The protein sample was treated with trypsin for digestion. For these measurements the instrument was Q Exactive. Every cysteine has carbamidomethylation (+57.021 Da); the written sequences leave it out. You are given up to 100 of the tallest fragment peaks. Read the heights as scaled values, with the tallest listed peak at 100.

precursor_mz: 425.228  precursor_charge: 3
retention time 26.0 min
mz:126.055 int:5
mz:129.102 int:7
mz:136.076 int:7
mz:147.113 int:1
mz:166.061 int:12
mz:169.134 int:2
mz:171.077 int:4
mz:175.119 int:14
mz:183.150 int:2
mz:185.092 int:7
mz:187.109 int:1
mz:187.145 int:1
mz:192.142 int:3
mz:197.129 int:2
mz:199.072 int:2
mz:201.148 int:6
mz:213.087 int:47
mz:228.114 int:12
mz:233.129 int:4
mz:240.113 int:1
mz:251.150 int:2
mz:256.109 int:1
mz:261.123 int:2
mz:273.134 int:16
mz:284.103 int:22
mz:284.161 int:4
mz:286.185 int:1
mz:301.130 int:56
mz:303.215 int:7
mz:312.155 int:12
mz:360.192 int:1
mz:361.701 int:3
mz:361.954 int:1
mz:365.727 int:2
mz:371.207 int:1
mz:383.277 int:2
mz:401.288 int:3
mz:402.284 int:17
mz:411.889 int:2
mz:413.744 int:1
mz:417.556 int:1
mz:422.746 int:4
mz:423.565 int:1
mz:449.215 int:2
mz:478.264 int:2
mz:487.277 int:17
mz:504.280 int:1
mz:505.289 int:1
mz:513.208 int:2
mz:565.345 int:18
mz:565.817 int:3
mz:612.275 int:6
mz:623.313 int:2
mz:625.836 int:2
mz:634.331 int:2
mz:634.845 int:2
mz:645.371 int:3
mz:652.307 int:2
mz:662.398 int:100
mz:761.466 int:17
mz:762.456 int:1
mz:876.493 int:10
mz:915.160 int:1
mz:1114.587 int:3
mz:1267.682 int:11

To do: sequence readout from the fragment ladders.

Given a precursor m/z of 425.228 and a charge of 3+, the neutral mass equals 1272.662 Da.

y-ion ladder, read starting at the C-terminus, from H2O plus a proton (19.018):
y1 175.119: +156.101 = R
y2 303.215: +128.096 = K
y3 402.284: +99.069 = V
y4 565.345: +163.061 = Y
y5 662.398: +97.053 = P
y6 761.466: +99.068 = V
y7 876.493: +115.027 = D
From the final y ion to the whole peptide (MH+): 397.18 = residues not identified by this step

Reading from the N-terminal end, the b series starts at a proton (1.007):
b2 301.130: +300.123 = a mass that would fit H + Y, or N + W
b4 513.208: +212.078 = a mass that would fit D + P
b5 612.275: +99.067 = V

Between the cleavages of b 301.130 and y 876.493, by the precursor mass: 97.05 = P

Together the steps give [300.123 Da]PDVPYVKR, with each open stretch written as its mass.

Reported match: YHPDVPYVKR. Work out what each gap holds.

YH weighs 300.122, for the gap of 300.123.
Peptide mass: 1272.662 Da (calculated).

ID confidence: 0.99
Annotation: 136.08 immonium Y, 169.13 int(VP-28), 175.12 y1, 185.09 int(PD-28), 197.13 int(VP), 213.09 int(PD), 233.13 int(PY-28), 261.12 int(PY), 273.13 a2, 286.19 y2-17, 301.13 b2, 303.22 y2, 312.16 int(PDV), 360.19 int(VPY), 402.28 y3, 449.22 int(HPDV), 487.28 y8^2+, 513.21 b4, 565.35 y4, 612.28 b5, 645.37 y5-17, 662.40 y5, 761.47 y6, 876.49 y7